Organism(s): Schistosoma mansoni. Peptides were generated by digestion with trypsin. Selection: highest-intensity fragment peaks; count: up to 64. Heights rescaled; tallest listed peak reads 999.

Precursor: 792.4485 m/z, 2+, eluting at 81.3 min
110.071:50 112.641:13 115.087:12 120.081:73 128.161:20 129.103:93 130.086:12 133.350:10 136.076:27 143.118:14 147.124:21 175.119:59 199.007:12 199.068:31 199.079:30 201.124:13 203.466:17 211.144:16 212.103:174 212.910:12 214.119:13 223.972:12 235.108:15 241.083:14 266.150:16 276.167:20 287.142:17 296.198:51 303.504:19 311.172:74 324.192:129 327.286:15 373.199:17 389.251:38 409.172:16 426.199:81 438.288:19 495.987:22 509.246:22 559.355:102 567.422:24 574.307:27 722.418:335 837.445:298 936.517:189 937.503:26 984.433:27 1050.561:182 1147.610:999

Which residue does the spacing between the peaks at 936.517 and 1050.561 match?
The spacing of 114.044 matches asparagine (N), whose residue mass is 114.043.

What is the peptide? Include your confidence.
(-17.03)-QLVLPNVDYGIITR (0.90)

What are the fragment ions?
immonium Y = 136.08, y_1 = 175.12, internal-LP = 211.14, internal-PN = 212.10, internal-NV = 214.12, y_2 = 276.17, a_3 = 296.20, internal-PNV = 311.17, b_3 = 324.19, y_3 = 389.25, internal-PNVD = 426.20, y_5 = 559.36, y_10^2 = 574.31, y_6 = 722.42, y_7 = 837.45, y_8 = 936.52, y_9 = 1050.56, y_10 = 1147.61

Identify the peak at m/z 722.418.
m/z 722.418, ion y_6, the last 6 residues (YGIITR), charge 1+.

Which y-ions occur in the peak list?
y1, y2, y3, y5, y6, y7, y8, y9 and y10.